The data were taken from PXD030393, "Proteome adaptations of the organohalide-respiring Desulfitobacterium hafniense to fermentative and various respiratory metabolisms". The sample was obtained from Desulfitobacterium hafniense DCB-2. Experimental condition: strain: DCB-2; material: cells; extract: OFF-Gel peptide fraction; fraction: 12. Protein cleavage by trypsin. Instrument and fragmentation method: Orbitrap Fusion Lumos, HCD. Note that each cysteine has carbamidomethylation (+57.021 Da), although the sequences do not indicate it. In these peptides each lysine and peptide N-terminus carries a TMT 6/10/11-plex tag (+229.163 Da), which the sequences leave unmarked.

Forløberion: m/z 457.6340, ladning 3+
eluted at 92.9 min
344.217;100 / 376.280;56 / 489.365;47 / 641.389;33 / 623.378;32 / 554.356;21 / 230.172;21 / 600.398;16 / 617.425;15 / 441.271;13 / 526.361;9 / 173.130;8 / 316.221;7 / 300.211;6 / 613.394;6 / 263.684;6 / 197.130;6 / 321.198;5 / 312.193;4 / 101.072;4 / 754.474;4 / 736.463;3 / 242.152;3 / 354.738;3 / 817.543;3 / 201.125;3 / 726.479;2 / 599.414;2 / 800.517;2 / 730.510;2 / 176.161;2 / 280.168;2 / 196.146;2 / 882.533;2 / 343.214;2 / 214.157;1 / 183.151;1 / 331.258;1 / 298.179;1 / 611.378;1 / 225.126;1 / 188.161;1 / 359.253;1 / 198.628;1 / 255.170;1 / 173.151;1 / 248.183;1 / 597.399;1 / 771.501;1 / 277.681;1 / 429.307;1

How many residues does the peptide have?
8 residues.

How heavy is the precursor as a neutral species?
The value is 1369.880 Da, the product of (m/z − 1.00728) and 3.

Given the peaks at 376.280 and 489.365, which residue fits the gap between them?
The spacing of 113.085 matches leucine or isoleucine (L/I), whose residue mass is 113.084.

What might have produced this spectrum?
NPLSLQLK 99%

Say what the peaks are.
{"imm Q": 101.072, "int. LS-28": 173.130, "int. LS": 201.125, "int. LQ-28": 214.157, "intact tag": 230.172, "int. LQ": 242.152, "int. PLS-18": 280.168, "int. PLS": 298.179, "a1": 316.221, "b1": 344.217, "y1-17": 359.253, "y1": 376.280, "b2": 441.271, "y2": 489.365, "a3": 526.361, "b3": 554.356, "y3-18": 599.414, "y3-17": 600.398, "a4": 613.394, "y3": 617.425, "b4-18": 623.378, "b4": 641.389, "a5": 726.479, "y4": 730.510, "b5-18": 736.463, "b5": 754.474, "y5-17": 800.517, "y5": 817.543, "b6": 882.533}

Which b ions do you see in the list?
b1, b2, b3, b4, b5 and b6.

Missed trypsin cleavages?
No, none.

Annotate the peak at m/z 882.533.
At m/z 882.533: b6, corresponding to the first 6 residues (NPLSLQ), charge 1+.